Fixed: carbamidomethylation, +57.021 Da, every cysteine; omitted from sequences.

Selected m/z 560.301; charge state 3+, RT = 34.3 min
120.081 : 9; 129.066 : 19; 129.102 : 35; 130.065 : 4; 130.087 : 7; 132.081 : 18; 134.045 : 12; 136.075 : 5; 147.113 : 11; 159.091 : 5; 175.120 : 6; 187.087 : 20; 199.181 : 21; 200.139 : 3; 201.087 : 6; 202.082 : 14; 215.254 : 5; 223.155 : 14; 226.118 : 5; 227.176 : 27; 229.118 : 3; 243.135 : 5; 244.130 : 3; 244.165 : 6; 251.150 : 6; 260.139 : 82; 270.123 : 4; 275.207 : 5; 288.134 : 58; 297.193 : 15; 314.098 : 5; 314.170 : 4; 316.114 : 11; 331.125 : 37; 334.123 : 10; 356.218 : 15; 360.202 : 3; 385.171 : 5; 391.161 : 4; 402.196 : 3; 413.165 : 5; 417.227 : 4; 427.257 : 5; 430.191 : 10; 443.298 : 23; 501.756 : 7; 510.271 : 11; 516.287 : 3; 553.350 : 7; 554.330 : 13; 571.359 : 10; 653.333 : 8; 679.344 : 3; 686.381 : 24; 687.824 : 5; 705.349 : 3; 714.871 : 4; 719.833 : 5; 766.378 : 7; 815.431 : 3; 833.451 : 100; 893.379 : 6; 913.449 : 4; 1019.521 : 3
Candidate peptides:
1. HIQLAVRNDEELNK [60%]
What each peak is:
- y1-H2O, 129.10
- a2, 223.16
- y1, 147.11
- b11²⁺, 653.33
- y1-NH3, 130.09
- b2, 251.15
- y12²⁺, 714.87
- y2-NH3, 244.13

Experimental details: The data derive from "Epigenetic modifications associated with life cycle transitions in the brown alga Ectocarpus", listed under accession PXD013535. The sample originates from Ectocarpus siliculosus. Protein digestion was performed with trypsin. The spectra come from Q Exactive HF-X, and fragmentation was by HCD.